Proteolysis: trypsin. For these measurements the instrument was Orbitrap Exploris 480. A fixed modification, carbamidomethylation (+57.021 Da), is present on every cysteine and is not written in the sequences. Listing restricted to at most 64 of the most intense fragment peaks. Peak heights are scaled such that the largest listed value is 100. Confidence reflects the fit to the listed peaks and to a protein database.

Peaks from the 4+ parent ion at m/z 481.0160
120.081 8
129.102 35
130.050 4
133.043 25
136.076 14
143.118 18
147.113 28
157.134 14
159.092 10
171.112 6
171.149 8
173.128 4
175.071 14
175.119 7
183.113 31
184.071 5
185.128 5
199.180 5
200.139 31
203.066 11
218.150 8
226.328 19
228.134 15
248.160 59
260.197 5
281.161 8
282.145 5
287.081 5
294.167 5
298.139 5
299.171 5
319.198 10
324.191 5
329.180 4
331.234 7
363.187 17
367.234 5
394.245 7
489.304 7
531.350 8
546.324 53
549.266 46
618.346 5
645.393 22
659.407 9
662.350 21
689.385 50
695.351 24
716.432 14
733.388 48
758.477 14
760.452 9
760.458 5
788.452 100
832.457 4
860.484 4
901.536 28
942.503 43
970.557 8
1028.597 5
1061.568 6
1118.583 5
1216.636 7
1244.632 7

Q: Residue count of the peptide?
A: The peptide has 19 residues.

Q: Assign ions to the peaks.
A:
147.11 → y1 +K
218.15 → y2 +A
319.20 → y3 +T
489.30 → y5 +GL
546.32 → y6 +G
659.41 → y7 +L
716.43 → y8 +G
860.48 → y10 +GS
294.17 → b2 +HR
618.35 → b5 +PQV
689.39 → b6 +A
788.45 → b7 +V
901.54 → b8 +I
1061.57 → b9 +C
1118.58 → b10 +G
129.10 → y1-H2O
200.14 → y2-H2O
1244.63 → b12-H2O
760.46 → a7
228.13 → int GLG
299.17 → int QVA
329.18 → int GGLT
133.04 → imm C(cam)

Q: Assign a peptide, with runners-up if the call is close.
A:
1. HRPQVAVICGSGLGGLTAK 99%

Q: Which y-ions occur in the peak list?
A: y1, y2, y3, y5, y6, y7, y8 and y10.

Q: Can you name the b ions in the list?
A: b2, b5, b6, b7, b8, b9 and b10.